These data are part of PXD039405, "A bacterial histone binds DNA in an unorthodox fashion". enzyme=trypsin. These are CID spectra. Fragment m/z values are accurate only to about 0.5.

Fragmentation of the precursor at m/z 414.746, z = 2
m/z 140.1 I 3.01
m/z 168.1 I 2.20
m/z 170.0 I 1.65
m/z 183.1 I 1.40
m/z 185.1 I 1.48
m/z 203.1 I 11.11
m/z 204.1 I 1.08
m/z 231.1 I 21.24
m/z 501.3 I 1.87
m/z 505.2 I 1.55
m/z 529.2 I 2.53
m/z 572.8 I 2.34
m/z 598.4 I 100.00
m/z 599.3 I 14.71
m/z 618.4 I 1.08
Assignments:
598.4: y5
231.1: b2
203.1: a2
599.3: y5 M+1
Peptide candidates:
1) TEPIQIK [90%]
Mods: none
Formula: C37H65N9O12
Theoretical neutral mass: 827.4753 Da
Explained intensity: 88%
Cleavages seen: 1 of 6
Measured neutral mass: 827.477 Da
Order not shown by the fragments: T1-E2, P3-K7